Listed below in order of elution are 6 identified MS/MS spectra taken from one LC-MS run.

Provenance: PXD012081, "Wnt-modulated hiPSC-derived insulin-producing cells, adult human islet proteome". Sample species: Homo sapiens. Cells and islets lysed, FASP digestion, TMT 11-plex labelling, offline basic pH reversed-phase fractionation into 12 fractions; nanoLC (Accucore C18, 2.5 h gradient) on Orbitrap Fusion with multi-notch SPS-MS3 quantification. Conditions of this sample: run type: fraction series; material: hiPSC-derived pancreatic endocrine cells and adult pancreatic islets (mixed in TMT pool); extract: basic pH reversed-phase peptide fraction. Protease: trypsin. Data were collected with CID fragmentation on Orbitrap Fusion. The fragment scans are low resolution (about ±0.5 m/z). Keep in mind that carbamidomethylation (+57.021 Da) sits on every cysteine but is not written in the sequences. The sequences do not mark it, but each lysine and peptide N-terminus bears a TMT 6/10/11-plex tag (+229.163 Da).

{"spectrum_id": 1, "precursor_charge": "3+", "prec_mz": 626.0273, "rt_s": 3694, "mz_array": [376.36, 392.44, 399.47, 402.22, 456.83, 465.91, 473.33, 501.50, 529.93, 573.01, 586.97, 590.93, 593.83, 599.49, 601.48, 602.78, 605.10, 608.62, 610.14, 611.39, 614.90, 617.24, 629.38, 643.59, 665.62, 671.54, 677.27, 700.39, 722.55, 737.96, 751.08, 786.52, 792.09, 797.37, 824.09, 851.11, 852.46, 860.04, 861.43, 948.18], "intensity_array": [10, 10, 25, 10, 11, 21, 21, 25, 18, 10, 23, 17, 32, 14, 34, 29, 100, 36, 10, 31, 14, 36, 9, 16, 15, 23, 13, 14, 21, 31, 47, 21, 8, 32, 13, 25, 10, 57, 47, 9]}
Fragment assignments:
| m/z | ion |
|---|---|
| 700.39 | y4+ |
| 797.37 | y5+ |
| 399.47 | y5++ |
| 737.96 | y12++ |
| 402.22 | b2+ |
| 629.38 | b5+ |
| 611.39 | b5-H2O+ |
Call: GDGGLYSSLPPAKR
Reliability: strong
Explained intensity: 16%
Bond coverage: 4 of 13
Residues the ladder does not order: G1-D2, G3-L5, Y6-L9, P11-R14

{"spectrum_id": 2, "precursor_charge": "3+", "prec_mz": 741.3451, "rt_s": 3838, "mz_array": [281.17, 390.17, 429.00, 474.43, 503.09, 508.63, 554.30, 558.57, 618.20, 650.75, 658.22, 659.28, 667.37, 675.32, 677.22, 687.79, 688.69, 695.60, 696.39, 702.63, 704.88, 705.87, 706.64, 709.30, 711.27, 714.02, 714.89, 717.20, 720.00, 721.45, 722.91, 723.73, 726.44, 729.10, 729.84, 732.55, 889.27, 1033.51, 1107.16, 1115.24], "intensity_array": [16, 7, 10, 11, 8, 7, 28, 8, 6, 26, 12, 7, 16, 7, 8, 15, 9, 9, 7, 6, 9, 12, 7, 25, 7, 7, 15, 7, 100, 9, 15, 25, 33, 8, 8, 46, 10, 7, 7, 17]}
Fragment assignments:
| m/z | ion |
|---|---|
| 390.17 | y4+ |
| 618.20 | y6+ |
| 889.27 | y9+ |
| 1115.24 | y11+ |
| 558.57 | y11++ |
| 702.63 | y13++ |
| 658.22 | b4+ |
| 474.43 | b6++ |
| 1107.16 | b7+ |
| 554.30 | b7++ |
| 667.37 | b9++ |
| 695.60 | b10++ |
| 503.09 | b3-H2O+ |
Call: GSFHCECPEGLTLDGTGR
Reliability: strong
Explained intensity: 24%
Bond coverage: 8 of 17
Residues the ladder does not order: G1-H4, P8-E9, L11-T12, L13-D14, G15-R18

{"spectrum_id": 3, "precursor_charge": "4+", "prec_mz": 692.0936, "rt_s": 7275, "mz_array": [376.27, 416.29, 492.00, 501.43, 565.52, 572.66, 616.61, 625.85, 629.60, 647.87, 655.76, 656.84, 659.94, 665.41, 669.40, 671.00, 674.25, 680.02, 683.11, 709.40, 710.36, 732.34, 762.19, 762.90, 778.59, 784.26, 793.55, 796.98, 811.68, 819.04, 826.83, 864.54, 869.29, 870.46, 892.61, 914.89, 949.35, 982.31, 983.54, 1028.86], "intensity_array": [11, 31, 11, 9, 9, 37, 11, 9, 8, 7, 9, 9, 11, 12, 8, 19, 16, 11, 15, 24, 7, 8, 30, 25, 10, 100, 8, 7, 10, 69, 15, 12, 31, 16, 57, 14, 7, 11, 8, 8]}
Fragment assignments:
| m/z | ion |
|---|---|
| 501.43 | y4+ |
| 709.40 | y6+ |
| 982.31 | y8+ |
| 492.00 | y8++ |
| 565.52 | y9++ |
| 811.68 | y13++ |
| 784.26 | y19+++ |
| 416.29 | b2+ |
| 762.19 | b11++ |
| 819.04 | b12++ |
| 892.61 | b13++ |
| 949.35 | b14++ |
| 1028.86 | b15++ |
| 732.34 | b16+++ |
| 826.83 | b19+++ |
| 864.54 | b20+++ |
| 572.66 | b8++ or y5+ |
| 869.29 | y7+ or y14++ |
| 710.36 | y6+ 13C |
Call: ADARQEEDSYEIFICHANVIR
Reliability: very strong
Explained intensity: 66%
Bond coverage: 11 of 20
Residues the ladder does not order: A1-D2, A3-D8, S9-E11, N18-V19

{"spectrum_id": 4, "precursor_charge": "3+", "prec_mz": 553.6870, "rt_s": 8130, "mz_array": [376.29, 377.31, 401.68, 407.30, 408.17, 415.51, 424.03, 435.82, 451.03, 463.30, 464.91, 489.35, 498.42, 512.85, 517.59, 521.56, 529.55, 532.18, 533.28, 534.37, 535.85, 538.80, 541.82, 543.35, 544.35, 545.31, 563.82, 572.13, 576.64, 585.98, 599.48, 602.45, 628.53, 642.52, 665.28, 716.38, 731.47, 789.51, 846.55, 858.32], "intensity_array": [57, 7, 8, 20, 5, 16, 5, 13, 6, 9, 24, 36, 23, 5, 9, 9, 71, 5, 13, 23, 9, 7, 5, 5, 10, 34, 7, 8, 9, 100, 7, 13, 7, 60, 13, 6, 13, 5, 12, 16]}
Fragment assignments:
| m/z | ion |
|---|---|
| 376.29 | y1+ |
| 489.35 | y2+ |
| 602.45 | y3+ |
| 716.38 | b4+ |
| 415.51 | b5++ |
| 529.55 | b7++ |
| 585.98 | b8++ |
| 642.52 | b9++ |
| 377.31 | y1+ 13C |
Call: EFPLLLDIIK
Reliability: strong
Explained intensity: 52%
Bond coverage: 5 of 9
Residues the ladder does not order: E1-L4, L6-D7

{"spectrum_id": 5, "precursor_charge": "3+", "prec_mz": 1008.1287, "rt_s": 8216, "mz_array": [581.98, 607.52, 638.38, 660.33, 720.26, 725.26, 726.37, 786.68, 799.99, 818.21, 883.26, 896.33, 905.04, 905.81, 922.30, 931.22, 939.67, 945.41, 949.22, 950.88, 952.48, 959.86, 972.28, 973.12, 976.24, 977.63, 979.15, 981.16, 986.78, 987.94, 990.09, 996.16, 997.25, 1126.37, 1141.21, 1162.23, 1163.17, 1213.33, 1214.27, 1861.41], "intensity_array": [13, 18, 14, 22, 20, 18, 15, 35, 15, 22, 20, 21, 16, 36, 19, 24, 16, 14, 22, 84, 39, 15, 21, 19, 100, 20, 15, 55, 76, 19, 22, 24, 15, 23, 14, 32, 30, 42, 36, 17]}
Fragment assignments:
| m/z | ion |
|---|---|
| 725.26 | y7+ |
| 1162.23 | y11+ |
| 799.99 | y14++ |
| 905.81 | y16++ |
| 949.22 | y17++ |
| 720.26 | b4+ |
| 883.26 | b5+ |
| 1126.37 | b7+ |
| 1213.33 | b8+ |
| 931.22 | b13++ |
| 979.15 | b14++ |
| 896.33 | y16-H2O++ |
| 1214.27 | b8+ 13C |
Call: DLVYYENSPNFCEPNPETGSFGTR
Reliability: strong
Explained intensity: 30%
Bond coverage: 8 of 23
Residues the ladder does not order: D1-Y4, E6-N7, P9-N10, F11-E13, N15-E17, T18-R24

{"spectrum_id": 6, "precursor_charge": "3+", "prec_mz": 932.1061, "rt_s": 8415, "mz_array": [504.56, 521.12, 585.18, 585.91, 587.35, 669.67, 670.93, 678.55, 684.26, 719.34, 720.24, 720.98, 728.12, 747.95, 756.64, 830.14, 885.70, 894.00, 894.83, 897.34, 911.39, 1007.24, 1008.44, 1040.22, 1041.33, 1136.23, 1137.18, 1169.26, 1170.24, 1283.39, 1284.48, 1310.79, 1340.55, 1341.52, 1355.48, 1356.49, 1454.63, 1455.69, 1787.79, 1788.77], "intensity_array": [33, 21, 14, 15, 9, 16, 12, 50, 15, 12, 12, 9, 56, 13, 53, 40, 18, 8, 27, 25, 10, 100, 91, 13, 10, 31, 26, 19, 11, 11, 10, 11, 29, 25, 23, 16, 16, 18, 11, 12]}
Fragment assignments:
| m/z | ion |
|---|---|
| 587.35 | y5+ |
| 1007.24 | y8+ |
| 1136.23 | y9+ |
| 1283.39 | y10+ |
| 1340.55 | y11+ |
| 670.93 | y11++ |
| 521.12 | b2+ |
| 684.26 | b3+ |
| 1040.22 | b7+ |
| 1169.26 | b8+ |
| 585.18 | b8++ |
| 1355.48 | b10+ |
| 678.55 | b10++ |
| 1454.63 | b11+ |
| 728.12 | b11++ |
| 756.64 | b12++ |
| 830.14 | b13++ |
| 1787.79 | b14+ |
| 894.83 | b14++ |
| 1310.79 | b21++ |
| 1041.33 | b7+ 13C |
| 1137.18 | y9+ 13C |
| 1170.24 | b8+ 13C |
| 1284.48 | y10+ 13C |
| 1341.52 | y11+ 13C |
| 1356.49 | b10+ 13C |
| 1455.69 | b11+ 13C |
| 1788.77 | b14+ 13C |
Call: YQYGGNQEGEVGFEPCYAEVLR
Reliability: strong
Explained intensity: 72%
Bond coverage: 11 of 21
Residues the ladder does not order: Y1-Q2, G4-Q7, G9-E10, P15-Y17, A18-L21